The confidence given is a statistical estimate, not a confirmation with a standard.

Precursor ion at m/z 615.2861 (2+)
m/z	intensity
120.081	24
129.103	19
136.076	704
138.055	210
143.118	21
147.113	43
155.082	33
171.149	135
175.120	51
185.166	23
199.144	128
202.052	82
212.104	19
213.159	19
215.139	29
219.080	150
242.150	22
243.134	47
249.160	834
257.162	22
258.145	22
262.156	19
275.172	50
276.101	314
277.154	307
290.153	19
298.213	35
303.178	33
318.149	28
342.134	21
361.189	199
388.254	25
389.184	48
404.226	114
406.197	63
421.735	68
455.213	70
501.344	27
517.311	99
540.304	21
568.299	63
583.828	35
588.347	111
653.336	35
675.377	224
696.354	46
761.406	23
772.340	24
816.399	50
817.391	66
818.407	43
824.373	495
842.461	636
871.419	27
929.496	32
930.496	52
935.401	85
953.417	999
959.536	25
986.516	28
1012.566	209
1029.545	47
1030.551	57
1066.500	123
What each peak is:
mz,ion
136.076,Y immonium
175.120,y1
215.139,internal LT
243.134,internal LE
249.160,a2
277.154,b2
303.178,y2
404.226,y3
406.197,b3
517.311,y4
588.347,y5
675.377,y6
824.373,y7
935.401,y8-H2O
953.417,y8
1066.500,y9
Rank 1: YLEC[+45.9877]SALTQR, near certain
Modified residues: methylthio (MMTS) blocking on C4; Calculated mass: 1228.5580 Da; Bonds covered: 9 of 9; Measured neutral mass: 1228.558 Da; Residues whose order the peaks leave open: none
Likely co-fragmented peptide: AM[+15.9949]GLPEDLIQK, charge 2, m/z 615.83; its peaks: y1 147.113, b2 219.080, y2 275.172, b3 276.101, y3 388.254, b4 389.184, y4 501.344, y7 842.461, y9 1012.566

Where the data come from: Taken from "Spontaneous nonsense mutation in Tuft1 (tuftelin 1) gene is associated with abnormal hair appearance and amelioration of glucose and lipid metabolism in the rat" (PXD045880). In terms of species, the sample is from Rattus norvegicus. The sample: strain: BXH6 recombinant inbred; material: liver; genotype: Tuft1 nonsense mutant. Enzyme: trypsin. Recorded with HCD fragmentation (instrument: Orbitrap Exploris 480).